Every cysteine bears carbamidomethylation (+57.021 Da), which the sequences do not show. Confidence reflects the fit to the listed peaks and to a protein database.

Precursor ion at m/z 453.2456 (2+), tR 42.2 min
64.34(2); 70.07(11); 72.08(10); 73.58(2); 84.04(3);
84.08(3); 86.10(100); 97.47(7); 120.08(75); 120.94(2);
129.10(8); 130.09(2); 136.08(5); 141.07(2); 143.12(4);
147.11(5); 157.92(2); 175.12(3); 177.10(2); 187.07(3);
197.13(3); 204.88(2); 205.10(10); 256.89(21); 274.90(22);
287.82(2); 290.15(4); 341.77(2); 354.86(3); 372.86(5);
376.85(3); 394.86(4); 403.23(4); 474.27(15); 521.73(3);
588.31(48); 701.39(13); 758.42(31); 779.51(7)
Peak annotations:
Imm-L/I: 86.10
Imm-F: 120.08
y5: 588.31
y7: 758.42
y4: 474.27
y6: 701.39
b2: 205.10
y3: 403.23
y2: 290.15
a2: 177.10
Top candidate: FGINAIRD - near certain, 99%
Mods: none
Molecular formula: C40H64N12O12
Precursor error: -0.0 ppm
Cleavages seen: 6 of 7
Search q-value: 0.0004
From protein: DUF6815 domain-containing protein (GSPATT00015466001, A0DC22)
Taxon: Paramecium tetraurelia
Neutral mass: 904.477 Da
Residues the ladder does not order: R7-D8

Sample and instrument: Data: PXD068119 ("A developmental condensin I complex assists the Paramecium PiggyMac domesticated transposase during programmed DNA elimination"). Species sampled: Paramecium tetraurelia. Peptides were produced with trypsin as the protease. Mass spectrometer used: timsTOF Pro 2.